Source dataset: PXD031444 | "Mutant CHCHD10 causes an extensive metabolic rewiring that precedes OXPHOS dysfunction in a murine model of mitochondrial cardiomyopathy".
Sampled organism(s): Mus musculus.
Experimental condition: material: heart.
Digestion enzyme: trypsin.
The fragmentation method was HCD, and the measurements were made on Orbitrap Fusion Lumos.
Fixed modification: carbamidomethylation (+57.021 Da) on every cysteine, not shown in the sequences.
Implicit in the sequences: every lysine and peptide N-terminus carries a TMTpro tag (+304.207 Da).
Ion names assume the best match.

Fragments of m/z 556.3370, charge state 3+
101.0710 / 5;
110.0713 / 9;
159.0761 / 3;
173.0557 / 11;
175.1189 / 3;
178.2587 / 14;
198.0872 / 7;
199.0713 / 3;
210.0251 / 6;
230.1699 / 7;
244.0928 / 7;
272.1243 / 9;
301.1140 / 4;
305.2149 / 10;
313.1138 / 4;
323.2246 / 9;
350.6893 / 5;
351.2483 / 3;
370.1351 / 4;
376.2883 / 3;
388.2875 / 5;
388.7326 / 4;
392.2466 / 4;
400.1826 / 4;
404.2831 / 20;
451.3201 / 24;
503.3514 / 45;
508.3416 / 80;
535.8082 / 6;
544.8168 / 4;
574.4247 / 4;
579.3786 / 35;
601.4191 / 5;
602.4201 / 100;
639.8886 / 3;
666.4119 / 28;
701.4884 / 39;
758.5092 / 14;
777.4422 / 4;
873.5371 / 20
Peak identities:
- b3, 602.42
- y2, 508.34
- b2, 503.35
- b4, 701.49
- y3, 579.38
- y4, 666.41
- y1, 451.32
- b6, 873.54
- b1, 404.28
- b5, 758.51
- internal GD, 173.06
- tag ion, 305.21
- internal VGD, 272.12
- internal DQ, 244.09
- Imm-Q, 101.07
- y5-17, 777.44
- a3, 574.42
- internal VGDQ, 400.18
- y5-18^2, 388.73
- internal GDQ, 301.11
- a1, 376.29
- internal SA, 159.08
Proposed sequence: VVVVGDQSAGK - very high
Modified residues: only the fixed ones | Chemical formula: C61[13C]14H129N15[15N]4O22 | Error: -1.1 ppm | Share of listed intensity explained: 83% | Bond coverage: 10 of 10 | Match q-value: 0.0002